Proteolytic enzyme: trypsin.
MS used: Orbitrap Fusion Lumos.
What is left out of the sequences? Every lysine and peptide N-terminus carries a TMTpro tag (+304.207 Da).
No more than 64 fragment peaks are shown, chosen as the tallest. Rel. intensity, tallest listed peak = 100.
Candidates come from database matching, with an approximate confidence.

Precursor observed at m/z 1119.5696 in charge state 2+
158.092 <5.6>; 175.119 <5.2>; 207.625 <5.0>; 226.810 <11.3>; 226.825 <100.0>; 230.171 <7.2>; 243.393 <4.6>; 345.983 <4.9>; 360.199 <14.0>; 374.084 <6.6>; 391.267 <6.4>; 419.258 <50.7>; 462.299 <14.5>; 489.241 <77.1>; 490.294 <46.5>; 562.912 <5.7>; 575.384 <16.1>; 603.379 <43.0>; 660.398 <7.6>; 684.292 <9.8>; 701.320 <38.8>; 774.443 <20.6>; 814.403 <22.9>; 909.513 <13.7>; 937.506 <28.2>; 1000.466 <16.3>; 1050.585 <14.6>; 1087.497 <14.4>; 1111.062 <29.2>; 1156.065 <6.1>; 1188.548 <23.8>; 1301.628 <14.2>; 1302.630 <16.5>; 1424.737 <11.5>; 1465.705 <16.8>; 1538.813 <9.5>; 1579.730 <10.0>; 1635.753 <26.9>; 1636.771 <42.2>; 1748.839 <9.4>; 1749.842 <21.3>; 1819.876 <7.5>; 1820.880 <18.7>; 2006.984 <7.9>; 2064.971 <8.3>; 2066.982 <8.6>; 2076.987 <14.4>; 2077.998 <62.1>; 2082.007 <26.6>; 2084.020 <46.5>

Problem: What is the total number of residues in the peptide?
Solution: Peptide length = 18 residues.

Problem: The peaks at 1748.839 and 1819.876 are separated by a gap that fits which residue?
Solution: That is a gap of 71.037, so it matches alanine (A) (residue mass 71.037).

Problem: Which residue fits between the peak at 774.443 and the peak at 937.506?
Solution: The two peaks differ by 163.063; this matches tyrosine (Y), residue mass 163.063.

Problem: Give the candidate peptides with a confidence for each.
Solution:
- NAIGNYITSGELPDENAR (high, 99%)

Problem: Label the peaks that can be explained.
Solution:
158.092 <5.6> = y1-NH3; 175.119 <5.2> = y1; 207.625 <5.0> = ?; 226.810 <11.3> = ?; 226.825 <100.0> = ?; 230.171 <7.2> = ?; 243.393 <4.6> = ?; 345.983 <4.9> = ?; 360.199 <14.0> = y3; 374.084 <6.6> = ?; 391.267 <6.4> = a1; 419.258 <50.7> = b1; 462.299 <14.5> = a2; 489.241 <77.1> = y4; 490.294 <46.5> = b2; 562.912 <5.7> = ?; 575.384 <16.1> = a3; 603.379 <43.0> = b3; 660.398 <7.6> = b4; 684.292 <9.8> = y6-NH3; 701.320 <38.8> = y6; 774.443 <20.6> = b5; 814.403 <22.9> = y7; 909.513 <13.7> = a6; 937.506 <28.2> = b6; 1000.466 <16.3> = y9; 1050.585 <14.6> = b7; 1087.497 <14.4> = y10; 1111.062 <29.2> = precursor-NH3++; 1156.065 <6.1> = ?; 1188.548 <23.8> = y11; 1301.628 <14.2> = y12; 1302.630 <16.5> = y12 M+1; 1424.737 <11.5> = b11; 1465.705 <16.8> = ?; 1538.813 <9.5> = ?; 1579.730 <10.0> = ?; 1635.753 <26.9> = y15; 1636.771 <42.2> = ?; 1748.839 <9.4> = y16; 1749.842 <21.3> = ?; 1819.876 <7.5> = y17; 1820.880 <18.7> = ?; 2006.984 <7.9> = ?; 2064.971 <8.3> = ?; 2066.982 <8.6> = ?; 2076.987 <14.4> = ?; 2077.998 <62.1> = ?; 2082.007 <26.6> = ?; 2084.020 <46.5> = ?

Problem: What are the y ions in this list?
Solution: y1, y3, y4, y6, y7, y9, y10, y11, y12, y15, y16 and y17.